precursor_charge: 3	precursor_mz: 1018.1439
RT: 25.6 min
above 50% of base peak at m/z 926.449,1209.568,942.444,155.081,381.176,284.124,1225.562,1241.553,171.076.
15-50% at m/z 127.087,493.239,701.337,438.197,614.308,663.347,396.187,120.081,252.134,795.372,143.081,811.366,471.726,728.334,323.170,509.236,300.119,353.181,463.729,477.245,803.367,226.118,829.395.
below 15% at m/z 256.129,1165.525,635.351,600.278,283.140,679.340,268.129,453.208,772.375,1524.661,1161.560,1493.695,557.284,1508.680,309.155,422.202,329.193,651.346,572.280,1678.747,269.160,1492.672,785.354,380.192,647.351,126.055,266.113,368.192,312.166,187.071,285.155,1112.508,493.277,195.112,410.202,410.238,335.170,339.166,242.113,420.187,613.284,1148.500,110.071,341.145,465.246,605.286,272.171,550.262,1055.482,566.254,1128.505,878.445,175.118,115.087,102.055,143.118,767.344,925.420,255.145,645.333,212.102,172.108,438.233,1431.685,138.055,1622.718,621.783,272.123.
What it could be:
1. GLP(ox)GPPGAPGPQGFQGPP(ox)GEPGEP(ox)GASGPMGPR: 0.45
2. GLP(ox)GPPGAPGPQGFQGPP(ox)GEP(ox)GEPGASGPMGPR: 0.20
3. GLP(ox)GPPGAPGPQGFQGP(ox)PGEPGEP(ox)GASGPMGPR: 0.05
Same sequence; the site is what is uncertain.
Fragment ions, assuming the first:
102.055	Imm-E
120.081	Imm-F
143.118	a2+
175.118	y1+
226.118	internal-PGA
242.113	internal-P(ox)GA
252.134	internal-GPP
255.145	y2-NH3+
266.113	internal-GEP-H2O
268.129	internal-P(ox)GP
272.171	y2+
283.140	internal-GPQ
284.124	internal-GEP
300.119	internal-P(ox)GE
309.155	internal-GPPG
312.166	y3-NH3+
323.170	b4-H2O+
329.193	y3+
341.145	internal-GEPG
380.192	internal-PGPQ
396.187	internal-QGPP(ox)
410.238	a5+
422.202	internal-P(ox)GPPG
438.233	b5+
471.726	y10++
477.245	internal-PPGAPG
493.239	internal-P(ox)GPPGA
557.284	y5+
613.284	y13++
614.308	y6+
635.351	a8+
645.333	b8-H2O+
663.347	b8+
701.337	y7+
772.375	y8+
811.366	y17++
829.395	y9+
925.420	y10-NH3+
942.444	y10+
1128.505	y12+
1225.562	y13+
1524.661	y16+
1678.747	y18+

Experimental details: Sample from Homo sapiens. Explants labelled with 13C6-lysine 18-24 h; cryo-milled tissue optionally chondroitinase ABC treated, sequential GnHCl then RapiGest extraction, FASP tryptic digestion; label-free LC-MS/MS on Q Exactive. The sample: material: normal palmar fascia explant tissue; clinical group: normal (carpal tunnel surgery control). Enzyme used for proteolysis: trypsin. MS used: Q Exactive.